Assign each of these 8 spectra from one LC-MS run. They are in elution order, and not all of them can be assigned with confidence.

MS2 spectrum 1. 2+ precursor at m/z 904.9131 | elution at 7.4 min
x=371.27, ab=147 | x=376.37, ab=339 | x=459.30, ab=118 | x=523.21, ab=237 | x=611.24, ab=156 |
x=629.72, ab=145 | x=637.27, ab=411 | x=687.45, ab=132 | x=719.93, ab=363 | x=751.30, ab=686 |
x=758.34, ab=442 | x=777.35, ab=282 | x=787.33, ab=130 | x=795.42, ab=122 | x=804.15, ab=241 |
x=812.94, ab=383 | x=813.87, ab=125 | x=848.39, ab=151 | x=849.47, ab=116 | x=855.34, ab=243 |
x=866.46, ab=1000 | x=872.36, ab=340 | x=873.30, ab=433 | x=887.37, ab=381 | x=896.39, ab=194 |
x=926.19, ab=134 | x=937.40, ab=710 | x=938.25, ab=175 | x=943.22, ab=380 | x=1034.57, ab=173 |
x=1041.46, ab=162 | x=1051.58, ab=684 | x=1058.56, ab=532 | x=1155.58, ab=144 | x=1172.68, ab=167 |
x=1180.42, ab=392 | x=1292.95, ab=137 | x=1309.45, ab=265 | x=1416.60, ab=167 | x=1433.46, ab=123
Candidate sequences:
- LAADEEENADNNM[Oxidation]K[TMT6plex] 99%
Matched intensity: 78%
Labelled peaks:
m/z 371.27: b4
m/z 376.37: y1
m/z 523.21: y2
m/z 611.24: b6-H2O
m/z 637.27: y3
m/z 719.93: y10 2+
m/z 751.30: y4
m/z 758.34: b7
m/z 777.35: y11 2+
m/z 812.94: y12 2+
m/z 848.39: y5-H2O or y13 2+
m/z 855.34: b8-NH3
m/z 866.46: y5
m/z 872.36: b8
m/z 937.40: y6
m/z 938.25: y6 13C
m/z 943.22: b9
m/z 1034.57: y7-NH3
m/z 1041.46: b10-NH3
m/z 1051.58: y7
m/z 1058.56: b10
m/z 1172.68: b11
m/z 1180.42: y8
m/z 1309.45: y9
m/z 1416.60: b13-NH3
m/z 1433.46: b13

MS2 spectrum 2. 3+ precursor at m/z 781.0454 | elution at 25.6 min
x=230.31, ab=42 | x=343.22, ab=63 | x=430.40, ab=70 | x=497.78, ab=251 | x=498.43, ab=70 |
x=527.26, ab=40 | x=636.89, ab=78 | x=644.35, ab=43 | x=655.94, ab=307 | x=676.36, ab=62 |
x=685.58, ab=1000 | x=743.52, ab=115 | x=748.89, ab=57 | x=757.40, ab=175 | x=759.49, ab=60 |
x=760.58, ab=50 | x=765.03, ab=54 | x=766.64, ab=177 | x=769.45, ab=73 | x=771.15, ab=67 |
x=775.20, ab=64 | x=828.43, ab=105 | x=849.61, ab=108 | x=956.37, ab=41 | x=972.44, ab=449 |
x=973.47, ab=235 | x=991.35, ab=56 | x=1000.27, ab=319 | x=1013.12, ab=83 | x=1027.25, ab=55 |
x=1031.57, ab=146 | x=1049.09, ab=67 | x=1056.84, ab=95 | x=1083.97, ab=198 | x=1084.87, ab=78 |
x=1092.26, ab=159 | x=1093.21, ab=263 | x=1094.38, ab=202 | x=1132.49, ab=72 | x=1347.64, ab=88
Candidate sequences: unidentified

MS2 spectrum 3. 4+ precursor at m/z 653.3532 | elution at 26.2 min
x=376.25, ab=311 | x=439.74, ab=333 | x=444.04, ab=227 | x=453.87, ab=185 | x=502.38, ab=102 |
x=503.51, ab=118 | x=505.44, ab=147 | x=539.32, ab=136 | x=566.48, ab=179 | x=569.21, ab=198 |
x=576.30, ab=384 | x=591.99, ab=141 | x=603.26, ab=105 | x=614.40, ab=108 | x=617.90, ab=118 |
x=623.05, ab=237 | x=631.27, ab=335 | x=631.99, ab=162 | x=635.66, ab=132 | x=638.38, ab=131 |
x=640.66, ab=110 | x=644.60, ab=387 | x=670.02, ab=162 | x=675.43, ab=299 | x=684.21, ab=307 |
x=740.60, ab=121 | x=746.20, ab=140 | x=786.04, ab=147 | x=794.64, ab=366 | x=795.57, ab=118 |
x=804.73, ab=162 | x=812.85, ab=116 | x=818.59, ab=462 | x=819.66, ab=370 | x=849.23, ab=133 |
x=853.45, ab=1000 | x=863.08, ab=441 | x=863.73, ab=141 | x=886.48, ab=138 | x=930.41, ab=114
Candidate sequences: no confident match

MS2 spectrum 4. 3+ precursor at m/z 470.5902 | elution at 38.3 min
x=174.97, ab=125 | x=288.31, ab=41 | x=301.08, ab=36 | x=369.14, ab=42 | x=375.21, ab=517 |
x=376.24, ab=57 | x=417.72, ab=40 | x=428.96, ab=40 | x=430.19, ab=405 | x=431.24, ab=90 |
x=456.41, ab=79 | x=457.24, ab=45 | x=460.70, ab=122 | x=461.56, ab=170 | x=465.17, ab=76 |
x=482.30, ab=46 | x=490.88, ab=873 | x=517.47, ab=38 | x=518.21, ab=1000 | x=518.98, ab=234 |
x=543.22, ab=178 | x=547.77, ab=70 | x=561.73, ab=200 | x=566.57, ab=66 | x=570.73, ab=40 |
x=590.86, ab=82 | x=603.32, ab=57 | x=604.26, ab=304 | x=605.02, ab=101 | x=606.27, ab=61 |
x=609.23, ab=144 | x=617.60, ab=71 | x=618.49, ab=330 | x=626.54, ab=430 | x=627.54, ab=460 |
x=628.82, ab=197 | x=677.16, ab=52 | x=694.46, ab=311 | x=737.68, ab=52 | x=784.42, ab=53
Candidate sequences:
- [TMT6plex]-AELLQGGDSLR, carrying a sodium ion in place of a proton (+21.982 Da) at an undetermined site 90%
Labelled peaks:
m/z 174.97: y1
m/z 288.31: y2
m/z 301.08: b1
m/z 375.21: y3
m/z 376.24: y3 13C
m/z 430.19: b2
m/z 431.24: b2 13C
m/z 490.88: y9 2+
m/z 518.21: b8 2+
m/z 543.22: b3
m/z 561.73: b9 2+
m/z 609.23: b10-H2O 2+ or y6-NH3
m/z 618.49: b10 2+
m/z 784.42: b5

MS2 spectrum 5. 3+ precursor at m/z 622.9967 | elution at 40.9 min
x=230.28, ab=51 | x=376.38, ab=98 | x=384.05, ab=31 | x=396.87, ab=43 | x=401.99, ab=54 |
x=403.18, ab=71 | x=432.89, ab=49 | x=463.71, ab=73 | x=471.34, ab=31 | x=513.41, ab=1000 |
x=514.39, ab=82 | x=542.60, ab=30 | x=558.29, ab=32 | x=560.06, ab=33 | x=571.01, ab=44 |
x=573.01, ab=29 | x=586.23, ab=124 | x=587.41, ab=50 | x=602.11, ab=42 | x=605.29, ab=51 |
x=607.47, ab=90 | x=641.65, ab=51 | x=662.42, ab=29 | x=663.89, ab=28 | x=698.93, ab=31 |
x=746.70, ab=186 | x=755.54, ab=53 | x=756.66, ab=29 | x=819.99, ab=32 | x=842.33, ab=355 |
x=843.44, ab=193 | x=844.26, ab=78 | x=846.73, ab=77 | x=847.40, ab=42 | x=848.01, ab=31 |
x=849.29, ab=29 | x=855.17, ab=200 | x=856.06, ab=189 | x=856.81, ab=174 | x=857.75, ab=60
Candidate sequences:
- [TMT6plex]-LQNAADVPANMDK[TMT6plex], carrying a sodium ion in place of a proton (+21.982 Da) at an undetermined site 90%
Labelled peaks:
m/z 376.38: y1
m/z 463.71: y6 2+
m/z 513.41: y2
m/z 514.39: y2 13C
m/z 571.01: y8 2+
m/z 698.93: y11 2+
m/z 746.70: b12 2+
m/z 842.33: b6
m/z 843.44: b6 13C

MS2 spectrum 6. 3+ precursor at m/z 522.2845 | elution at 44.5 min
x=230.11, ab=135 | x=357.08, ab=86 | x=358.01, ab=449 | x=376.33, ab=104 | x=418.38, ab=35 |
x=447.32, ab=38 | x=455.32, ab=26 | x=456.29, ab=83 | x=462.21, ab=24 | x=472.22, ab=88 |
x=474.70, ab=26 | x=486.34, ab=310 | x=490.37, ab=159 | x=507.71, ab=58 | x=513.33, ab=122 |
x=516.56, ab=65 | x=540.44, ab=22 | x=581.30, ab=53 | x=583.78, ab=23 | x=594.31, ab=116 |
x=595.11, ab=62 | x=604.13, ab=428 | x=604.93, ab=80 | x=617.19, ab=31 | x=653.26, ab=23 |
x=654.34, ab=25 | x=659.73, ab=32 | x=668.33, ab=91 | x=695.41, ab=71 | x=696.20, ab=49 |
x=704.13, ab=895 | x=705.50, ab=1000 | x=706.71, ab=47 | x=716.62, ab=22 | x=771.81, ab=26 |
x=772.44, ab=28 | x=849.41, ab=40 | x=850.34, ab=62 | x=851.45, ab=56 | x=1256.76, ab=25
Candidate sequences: unidentified

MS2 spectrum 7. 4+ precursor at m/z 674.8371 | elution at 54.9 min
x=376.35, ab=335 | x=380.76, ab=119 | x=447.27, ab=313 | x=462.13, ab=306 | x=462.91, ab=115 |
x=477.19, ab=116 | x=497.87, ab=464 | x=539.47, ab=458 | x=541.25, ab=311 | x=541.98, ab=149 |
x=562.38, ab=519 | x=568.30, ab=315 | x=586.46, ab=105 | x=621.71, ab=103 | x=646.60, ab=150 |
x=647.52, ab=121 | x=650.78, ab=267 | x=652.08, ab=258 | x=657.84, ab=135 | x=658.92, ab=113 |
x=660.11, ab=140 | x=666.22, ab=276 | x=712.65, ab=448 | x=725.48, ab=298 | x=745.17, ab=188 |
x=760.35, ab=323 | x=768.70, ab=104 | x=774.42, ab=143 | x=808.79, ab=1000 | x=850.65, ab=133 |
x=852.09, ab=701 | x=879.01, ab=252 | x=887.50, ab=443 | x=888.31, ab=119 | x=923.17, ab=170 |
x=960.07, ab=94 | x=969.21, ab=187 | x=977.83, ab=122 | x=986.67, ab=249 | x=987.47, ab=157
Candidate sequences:
- [TMT6plex]-VGTC[Carbamidomethyl]LYASPEQLEGSQYDAK[TMT6plex] plus a sodium ion in place of a proton (+21.982 Da), site not determined 40%
- something else 60%
Labelled peaks:
m/z 376.35: y1
m/z 447.27: y2
m/z 562.38: y3
m/z 725.48: y4
m/z 760.35: b5 or y11 2+
m/z 808.79: y12 2+
m/z 850.65: b13 2+
m/z 852.09: y13 2+
m/z 887.50: y14 2+
m/z 969.21: y15 2+
m/z 986.67: b16 2+

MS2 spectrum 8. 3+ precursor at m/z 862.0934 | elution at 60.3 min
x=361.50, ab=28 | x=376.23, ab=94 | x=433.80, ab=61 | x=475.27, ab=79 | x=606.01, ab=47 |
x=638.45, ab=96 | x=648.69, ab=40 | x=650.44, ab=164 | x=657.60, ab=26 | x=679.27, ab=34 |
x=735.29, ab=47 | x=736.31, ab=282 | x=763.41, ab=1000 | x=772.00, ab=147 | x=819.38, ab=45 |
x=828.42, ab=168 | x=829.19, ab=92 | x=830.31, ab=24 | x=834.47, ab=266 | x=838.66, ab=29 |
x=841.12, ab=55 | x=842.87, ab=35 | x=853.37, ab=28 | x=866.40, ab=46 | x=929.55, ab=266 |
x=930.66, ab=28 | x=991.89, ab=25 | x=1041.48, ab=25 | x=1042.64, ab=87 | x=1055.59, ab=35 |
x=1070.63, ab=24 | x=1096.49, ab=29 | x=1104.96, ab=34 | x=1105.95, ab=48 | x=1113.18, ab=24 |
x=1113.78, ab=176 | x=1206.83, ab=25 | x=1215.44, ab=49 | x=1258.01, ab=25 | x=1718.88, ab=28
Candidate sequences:
- [TMT6plex]-QAHLC[Trioxidation]VLASNC[Carbamidomethyl]DEPMYVK[TMT6plex] 85%
- something else 15%
Matched intensity: 43%
Labelled peaks:
m/z 376.23: y1
m/z 433.80: y5 2+
m/z 475.27: y2
m/z 638.45: y3
m/z 679.27: b4
m/z 736.31: y10 2+
m/z 772.00: y11 2+
m/z 819.38: y12-H2O 2+
m/z 828.42: y12 2+
m/z 866.40: y5
m/z 929.55: b6
m/z 930.66: b6 13C
m/z 1042.64: b7
m/z 1055.59: b16 2+
m/z 1113.78: b8 or y17 2+
m/z 1718.88: b13

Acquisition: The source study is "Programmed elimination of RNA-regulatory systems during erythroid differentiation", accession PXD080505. The study covers Homo sapiens and Mus musculus. The sample: material: sorted blood reticulocytes; method: TMT multiplexed, SPS-MS3 with FAIMS; fraction: BPRP fraction 03. The sample was digested using trypsin. Fragmentation technique: CID. Fragment masses are of low resolution, good to about 0.5 m/z.